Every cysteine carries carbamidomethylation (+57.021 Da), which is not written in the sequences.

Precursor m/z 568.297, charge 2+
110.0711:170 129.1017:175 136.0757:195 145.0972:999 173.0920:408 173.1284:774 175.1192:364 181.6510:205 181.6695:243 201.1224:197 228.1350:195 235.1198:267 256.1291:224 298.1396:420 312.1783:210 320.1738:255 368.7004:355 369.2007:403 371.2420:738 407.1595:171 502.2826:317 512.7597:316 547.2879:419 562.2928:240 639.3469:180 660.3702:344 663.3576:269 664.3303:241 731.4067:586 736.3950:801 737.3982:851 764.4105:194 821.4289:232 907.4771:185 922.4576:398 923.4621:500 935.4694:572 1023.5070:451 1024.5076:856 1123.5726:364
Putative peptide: SINGTFVNGAR
How sure: 99%
PTMs: none
Molecular formula: C48H78N16O16
Calculated mass: 1134.5782 Da
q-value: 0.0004
Protein: ABC transporter ATP-binding/permease protein Rv1747 (Rv1747, O65934)
Position in protein: 268-278
Measured neutral mass: 1134.579 Da
Residues the ladder does not order: S1-I2, F6-A10
Peak identities:
110.0711 170 ?
129.1017 175 ?
136.0757 195 ?
145.0972 999 ?
173.0920 408 ?
173.1284 774 a2
175.1192 364 y1
181.6510 205 ?
181.6695 243 ?
201.1224 197 b2
228.1350 195 ?
235.1198 267 ?
256.1291 224 ?
298.1396 420 b3-NH3
312.1783 210 ?
320.1738 255 ?
368.7004 355 ?
369.2007 403 ?
371.2420 738 ?
407.1595 171 ?
502.2826 317 ?
512.7597 316 ?
547.2879 419 ?
562.2928 240 ?
639.3469 180 ?
660.3702 344 ?
663.3576 269 y6
664.3303 241 ?
731.4067 586 ?
736.3950 801 ?
737.3982 851 ?
764.4105 194 y7
821.4289 232 y8
907.4771 185 ?
922.4576 398 ?
923.4621 500 ?
935.4694 572 y9
1023.5070 451 ?
1024.5076 856 ?
1123.5726 364 ?
Probable second peptide in the scan: TATTGM(+15.99)VTGEPHMPVR [z=3] - b2 173.0920, y3 371.2420, y4 502.2826, y6 736.3950, y8 922.4576, y9 1023.5070

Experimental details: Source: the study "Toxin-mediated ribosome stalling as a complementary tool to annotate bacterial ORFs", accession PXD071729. The sample originates from Mycobacterium tuberculosis H37Rv. Protease for the digest: trypsin. MS instrument: Orbitrap Eclipse.